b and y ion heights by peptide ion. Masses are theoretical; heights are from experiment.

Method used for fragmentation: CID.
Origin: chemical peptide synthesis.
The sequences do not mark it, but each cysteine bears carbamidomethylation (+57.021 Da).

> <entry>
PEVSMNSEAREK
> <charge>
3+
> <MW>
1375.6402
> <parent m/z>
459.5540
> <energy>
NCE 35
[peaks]
147.113 <20> [y1]
227.103 <150> [b2]
252.150 <40> [y4++]
326.171 <60> [b3]
360.188 <60> [y6++]
413.203 <40> [b4]
417.209 <50> [y7++]
432.257 <50> [y3]
482.729 <30> [y8++]
503.294 <130> [y4]
526.245 <190> [y9++]
544.244 <40> [b5]
551.253 <30> [b10++]
575.780 <1000> [y10++]
615.775 <90> [b11++]
632.336 <90> [y5]
640.301 <610> [y11++]
658.286 <30> [b6]
719.368 <60> [y6]
745.319 <10> [b7]
833.411 <20> [y7]
END

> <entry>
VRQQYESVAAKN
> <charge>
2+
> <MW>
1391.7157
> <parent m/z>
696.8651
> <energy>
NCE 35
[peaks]
261.156 <70> [y2]
332.193 <40> [y3]
403.230 <50> [y4]
446.220 <40> [b7++]
495.754 <70> [b8++]
502.298 <20> [y5]
512.294 <70> [b4]
531.272 <130> [b9++]
566.791 <40> [b10++]
569.280 <30> [y10++]
589.330 <100> [y6]
630.838 <100> [b11++]
647.331 <120> [y11++]
675.357 <140> [b5]
804.400 <180> [b6]
881.436 <10> [y8]
891.432 <80> [b7]
990.500 <280> [b8]
1061.537 <530> [b9]
1132.575 <1000> [b10]
1137.553 <10> [y10]
1260.670 <20> [b11]
END

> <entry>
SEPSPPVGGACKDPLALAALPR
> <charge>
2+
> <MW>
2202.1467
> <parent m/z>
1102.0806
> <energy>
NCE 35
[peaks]
527.330 <30> [y5]
640.414 <20> [y6]
662.874 <10> [y12++]
694.341 <10> [b7]
711.451 <20> [y7]
751.362 <20> [b8]
755.414 <30> [y15++]
808.384 <20> [b9]
853.475 <30> [y17++]
874.438 <20> [b18++]
879.421 <20> [b10]
902.001 <1000> [y18++]
921.588 <470> [y9]
945.517 <40> [y19++]
966.498 <20> [b20++]
994.043 <800> [y20++]
1015.025 <20> [b21++]
1036.615 <100> [y10]
1039.451 <80> [b11]
1058.565 <100> [y21++]
1164.710 <40> [y11]
1167.546 <10> [b12]
1282.573 <230> [b13]
1324.741 <60> [y12]
1395.778 <30> [y13]
1452.799 <70> [y14]
1492.710 <20> [b15]
1509.821 <180> [y15]
1563.747 <10> [b16]
1676.831 <20> [b17]
1705.942 <50> [y17]
1802.995 <40> [y18]
1818.906 <10> [b19]
1931.990 <40> [b20]
END

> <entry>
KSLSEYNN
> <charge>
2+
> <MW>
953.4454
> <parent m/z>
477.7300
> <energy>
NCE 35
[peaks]
216.134 <98> [b2]
247.104 <115> [y2]
273.150 <33> [b5++]
329.218 <262> [b3]
410.167 <558> [y3]
411.703 <229> [b7++]
416.250 <246> [b4]
539.210 <197> [y4]
545.293 <771> [b5]
626.242 <246> [y5]
708.356 <705> [b6]
739.326 <148> [y6]
822.399 <1000> [b7]
826.358 <623> [y7]
END

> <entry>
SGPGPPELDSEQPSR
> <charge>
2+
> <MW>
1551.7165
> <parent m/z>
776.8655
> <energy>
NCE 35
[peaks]
359.204 <90> [y3]
487.262 <40> [y4]
622.283 <10> [b7]
627.802 <400> [y11++]
703.337 <60> [y6]
704.839 <1000> [y13++]
733.350 <50> [y14++]
735.367 <20> [b8]
818.364 <60> [y7]
850.394 <30> [b9]
931.448 <50> [y8]
1066.469 <20> [b11]
1157.543 <60> [y10]
1194.527 <70> [b12]
1254.596 <90> [y11]
1311.618 <40> [y12]
END